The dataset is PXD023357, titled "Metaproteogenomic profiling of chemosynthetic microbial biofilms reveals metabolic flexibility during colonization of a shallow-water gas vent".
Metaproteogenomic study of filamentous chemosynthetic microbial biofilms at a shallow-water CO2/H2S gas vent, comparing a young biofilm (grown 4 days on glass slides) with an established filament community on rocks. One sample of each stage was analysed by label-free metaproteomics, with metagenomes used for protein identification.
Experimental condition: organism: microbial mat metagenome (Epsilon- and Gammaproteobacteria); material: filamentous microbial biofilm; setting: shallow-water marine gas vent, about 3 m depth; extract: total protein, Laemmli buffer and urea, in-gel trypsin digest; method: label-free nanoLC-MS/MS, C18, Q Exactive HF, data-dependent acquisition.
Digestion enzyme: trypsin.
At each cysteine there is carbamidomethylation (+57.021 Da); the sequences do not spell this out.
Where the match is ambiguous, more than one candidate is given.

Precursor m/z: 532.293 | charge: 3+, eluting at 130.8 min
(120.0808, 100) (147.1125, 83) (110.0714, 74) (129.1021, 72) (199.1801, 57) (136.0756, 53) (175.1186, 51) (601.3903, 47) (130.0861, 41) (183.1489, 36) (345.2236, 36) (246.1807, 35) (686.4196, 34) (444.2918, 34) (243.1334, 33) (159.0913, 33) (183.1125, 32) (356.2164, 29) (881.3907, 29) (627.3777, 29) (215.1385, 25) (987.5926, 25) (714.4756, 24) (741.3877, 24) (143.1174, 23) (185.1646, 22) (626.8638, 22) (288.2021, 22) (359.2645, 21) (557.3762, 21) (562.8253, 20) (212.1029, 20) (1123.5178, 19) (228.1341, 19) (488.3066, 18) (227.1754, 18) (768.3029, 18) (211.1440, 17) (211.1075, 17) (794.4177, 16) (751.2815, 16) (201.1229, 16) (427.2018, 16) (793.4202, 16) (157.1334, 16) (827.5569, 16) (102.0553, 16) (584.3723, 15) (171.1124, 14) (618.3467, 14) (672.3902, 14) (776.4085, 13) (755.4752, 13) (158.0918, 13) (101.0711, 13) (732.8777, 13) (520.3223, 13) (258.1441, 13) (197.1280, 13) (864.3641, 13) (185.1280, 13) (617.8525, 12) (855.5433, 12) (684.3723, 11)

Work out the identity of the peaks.
101.07 [imm(Q)]; 102.06 [imm(E)]; 110.07 [imm(H)]; 129.10 [y(1)-H2O]; 130.09 [y(1)-NH3]; 147.11 [y(1)]; 211.11 [b(2)-NH3]; 228.13 [b(2)]; 246.18 [y(2)]; 356.22 [int ILE]; 359.26 [y(3)]; 488.31 [y(4)]; 562.83 [y(9)^2]; 601.39 [y(5)]; 617.85 [y(10)-H2O^2]; 618.35 [y(10)-NH3^2]; 684.37 [y(11)^2]; 714.48 [y(6)]; 732.88 [y(12)-NH3^2]; 741.39 [y(12)^2]; 751.28 [b(6)-NH3]; 768.30 [b(6)]; 827.56 [y(7)]; 864.36 [b(7)-NH3]; 881.39 [b(7)]; 987.59 [y(8)]

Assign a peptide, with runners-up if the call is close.
LNDQHCLILELVK 99%

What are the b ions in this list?
b2, b6 and b7.